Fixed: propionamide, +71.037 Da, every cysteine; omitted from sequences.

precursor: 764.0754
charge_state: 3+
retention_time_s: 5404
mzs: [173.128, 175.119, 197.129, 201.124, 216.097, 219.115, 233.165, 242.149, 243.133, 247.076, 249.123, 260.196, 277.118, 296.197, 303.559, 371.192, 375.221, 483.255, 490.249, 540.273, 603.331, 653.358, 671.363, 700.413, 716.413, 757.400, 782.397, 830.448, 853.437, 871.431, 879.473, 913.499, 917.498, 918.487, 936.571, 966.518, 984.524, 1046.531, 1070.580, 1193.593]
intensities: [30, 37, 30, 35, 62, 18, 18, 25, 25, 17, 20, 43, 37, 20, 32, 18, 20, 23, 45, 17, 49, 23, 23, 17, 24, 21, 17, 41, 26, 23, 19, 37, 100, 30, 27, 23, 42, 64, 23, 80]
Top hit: ISLTQAGLEALFESNLLDDLK, probability 0.99
Elemental formula: C102H168N24O35
Matched intensity: 64%
Protein: 26S proteasome non-ATPase regulatory subunit 5 (PSMD5, Q0P5A6)
Protein positions: 152-172
Organism: Bos taurus
Fragment assignments: 173.128: a2; 201.124: b2; 242.149: int(AGL); 243.133: int(LE); 249.123: int(FE-CO); 260.196: y2; 277.118: int(FE); 296.197: b3-H2O; 371.192: int(AGLE); 375.221: y3; 490.249: y4; 603.331: y5; 653.358: b7-H2O; 671.363: b7; 716.413: y6; 830.448: y7; 913.499: b9; 917.498: y8; 966.518: b10-H2O; 984.524: b10; 1046.531: y9; 1193.593: y10

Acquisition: The sample material stems from Bos taurus. Sample details: strain: German Holstein; material: kidney cortex and medulla; medium: total mixed ration, 15% crude protein. The digesting enzyme was trypsin. Spectra were acquired on Q Exactive HF.